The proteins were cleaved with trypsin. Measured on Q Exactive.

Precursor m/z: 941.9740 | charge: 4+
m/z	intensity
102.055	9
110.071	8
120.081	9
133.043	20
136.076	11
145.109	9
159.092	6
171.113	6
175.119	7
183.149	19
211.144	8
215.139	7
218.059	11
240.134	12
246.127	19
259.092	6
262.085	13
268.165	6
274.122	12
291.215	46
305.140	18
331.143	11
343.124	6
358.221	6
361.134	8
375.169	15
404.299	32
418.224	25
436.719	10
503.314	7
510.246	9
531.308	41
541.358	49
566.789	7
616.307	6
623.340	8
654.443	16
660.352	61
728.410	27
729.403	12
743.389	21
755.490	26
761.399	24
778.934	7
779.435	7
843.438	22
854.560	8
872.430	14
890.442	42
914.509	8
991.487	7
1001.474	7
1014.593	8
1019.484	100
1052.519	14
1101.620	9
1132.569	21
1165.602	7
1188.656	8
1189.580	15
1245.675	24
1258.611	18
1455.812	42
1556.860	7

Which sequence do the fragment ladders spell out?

Neutral mass 3763.867 Da (precursor m/z 941.9740, 4+).

Start at 19.018 (water plus a proton) and follow the y series from the C-terminus:
y1 291.215: +272.197 = K(+144.10)
y2 404.299: +113.084 = L/I
y3 541.358: +137.059 = H
y4 654.443: +113.085 = L/I
y5 755.490: +101.047 = T
y6 854.560: +99.070 = V
y7 1014.593: +160.033 = C(+57.02)
y8 1101.620: +87.027 = S
y9 1188.656: +87.036 = S
y10 1245.675: +57.019 = G
y12 1455.812: +210.137 = a gap consistent with L/I + P
y13 1556.860: +101.048 = T
Taking the last y ion from MH+ leaves 2208.01 = a gap, not read here

b series, reading in from the N-terminus, initial value a proton (1.007):
b1 305.140: +304.133 = C(+57.02) with the terminal +144.10
b2 418.224: +113.084 = L/I
b3 531.308: +113.084 = L/I
b4 660.352: +129.044 = E
b5 761.399: +101.047 = T
b6 890.442: +129.043 = E
b7 1019.484: +129.042 = E
b8 1132.569: +113.085 = L/I
b9 1189.580: +57.011 = G

b 1189.580 plus y 1556.860 differs from the neutral mass plus two protons by 1019.44 = a gap, not read here

These steps get as far as (itraq4)-C(cam)LLETEELG<1019.44>T<210.137>GSSC(cam)VTLHLK(itraq4), leaving the gaps open. Each L may be isoleucine.

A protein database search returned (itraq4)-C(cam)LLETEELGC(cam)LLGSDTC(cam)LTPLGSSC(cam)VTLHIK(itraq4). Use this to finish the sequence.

C(cam)LLGSDTC(cam)L weighs 1019.442, for the gap of 1019.44.
PL weighs 210.137, for the gap of 210.137.
Whole peptide: calculated 3763.875 Da, measured 3763.867.

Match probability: 99%
Matched peaks: 291.215 y1+, 404.299 y2+, 541.358 y3+, 654.443 y4+, 755.490 y5+, 854.560 y6+, 1014.593 y7+, 1101.620 y8+, 1188.656 y9+, 1245.675 y10+, 623.340 y10++, 1455.812 y12+, 728.410 y12++, 1556.860 y13+, 778.934 y13++, 305.140 b1+, 418.224 b2+, 531.308 b3+, 660.352 b4+, 761.399 b5+, 890.442 b6+, 1019.484 b7+, 1132.569 b8+, 1189.580 b9+, 743.389 b5-H2O+, 872.430 b6-H2O+, 1001.474 b7-H2O+, 503.314 a3+, 991.487 a7+, 171.113 int LG, 183.149 int PL-CO, 211.144 int PL, 215.139 int LT, 218.059 int GC(cam), 246.127 int C(cam)L-CO, 259.092 int EE, 262.085 int TC(cam), 268.165 int PLG, 274.122 int C(cam)L, 331.143 int LGC(cam), 361.134 int GSDT, 375.169 int TC(cam)L, 102.055 immonium E, 110.071 immonium H, 133.043 immonium C(cam), 145.109 tag ion, 779.435 y13++ iso1